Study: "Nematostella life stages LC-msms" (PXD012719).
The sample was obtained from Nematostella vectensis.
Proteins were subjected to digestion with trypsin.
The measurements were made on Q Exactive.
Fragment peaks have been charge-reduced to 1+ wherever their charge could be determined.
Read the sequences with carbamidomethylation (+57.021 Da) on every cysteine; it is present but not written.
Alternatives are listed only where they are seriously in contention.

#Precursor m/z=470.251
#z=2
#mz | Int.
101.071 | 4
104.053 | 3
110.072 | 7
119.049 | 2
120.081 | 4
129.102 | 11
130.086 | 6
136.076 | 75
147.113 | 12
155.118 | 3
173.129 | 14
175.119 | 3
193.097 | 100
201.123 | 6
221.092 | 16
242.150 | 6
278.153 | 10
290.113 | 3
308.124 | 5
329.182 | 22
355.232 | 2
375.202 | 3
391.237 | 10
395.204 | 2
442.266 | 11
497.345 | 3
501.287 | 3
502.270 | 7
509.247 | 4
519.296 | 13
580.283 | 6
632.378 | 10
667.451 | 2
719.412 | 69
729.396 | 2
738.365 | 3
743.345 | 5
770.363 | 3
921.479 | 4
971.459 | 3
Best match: GYSIQIMK
Certainty: very high
PTMs: none
Monoisotopic mass: 938.4895 Da
Matched intensity: 87%
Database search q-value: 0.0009
Source protein: 60S ribosomal protein L18a (NEMVEDRAFT_v1g163400, A7RW50)
Position in protein: 121-128
Organism: Nematostella vectensis
Observed mass: 938.487 Da
Assigned peaks: Q immonium at 101.07, M immonium at 104.05, y1-H2O at 129.10, y1-NH3 at 130.09, Y immonium at 136.08, y1 at 147.11, int SI-CO at 173.13, a2 at 193.10, int SI at 201.12, b2 at 221.09, int IQ at 242.15, y2 at 278.15, b3-H2O at 290.11, b3 at 308.12, int SIQ at 329.18, int IQI at 355.23, y3 at 391.24, int SIQI at 442.27, y4-H2O at 501.29, y4-NH3 at 502.27, y4 at 519.30, y5 at 632.38, y6 at 719.41